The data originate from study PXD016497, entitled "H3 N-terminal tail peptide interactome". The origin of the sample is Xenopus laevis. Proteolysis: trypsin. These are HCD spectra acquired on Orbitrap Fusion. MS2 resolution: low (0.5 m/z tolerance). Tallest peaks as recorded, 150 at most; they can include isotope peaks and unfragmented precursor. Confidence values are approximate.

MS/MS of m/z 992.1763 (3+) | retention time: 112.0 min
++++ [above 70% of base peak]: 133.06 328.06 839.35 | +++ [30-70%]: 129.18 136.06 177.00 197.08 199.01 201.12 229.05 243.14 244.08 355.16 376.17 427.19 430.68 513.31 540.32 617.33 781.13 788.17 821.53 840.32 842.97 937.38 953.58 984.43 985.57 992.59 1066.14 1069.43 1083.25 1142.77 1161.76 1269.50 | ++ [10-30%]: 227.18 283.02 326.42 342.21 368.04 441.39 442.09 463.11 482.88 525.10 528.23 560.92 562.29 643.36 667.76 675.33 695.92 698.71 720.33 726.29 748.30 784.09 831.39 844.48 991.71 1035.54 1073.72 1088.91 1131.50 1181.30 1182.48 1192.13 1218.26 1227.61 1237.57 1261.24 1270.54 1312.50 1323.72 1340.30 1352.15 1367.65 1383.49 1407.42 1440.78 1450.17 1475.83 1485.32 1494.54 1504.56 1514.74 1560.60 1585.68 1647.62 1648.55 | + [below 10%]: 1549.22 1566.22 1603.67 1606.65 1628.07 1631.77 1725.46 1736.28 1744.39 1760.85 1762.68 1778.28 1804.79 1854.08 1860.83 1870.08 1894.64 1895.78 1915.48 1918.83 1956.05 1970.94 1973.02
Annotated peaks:
* 376.17 = y3+
* 513.31 = y4+
* 839.35 = y7+
* 1069.43 = y9+
* 1182.48 = y10+
* 1269.50 = y11+
* 1560.60 = y14+
* 781.13 = y14++
* 1647.62 = y15+
* 1760.85 = y16+
* 937.38 = y17++
* 1161.76 = y21++
* 1218.26 = y22++
* 229.05 = b2+
* 328.06 = b3+
* 427.19 = b4+
* 540.32 = b5+
* 953.58 = b18++
* 1181.30 = b22++
* 201.12 = a2+
* 1270.54 = y11+ 13C
Rank 1: DLVVLLFETALLSSGFSLDDPQTHSNR, probability 99%
Modifications: none | Elemental formula: C132H208N34O44 | Precursor mass error: -0.4 ppm | Explained intensity: 27% | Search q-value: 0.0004 | Observed mass: 2973.507 Da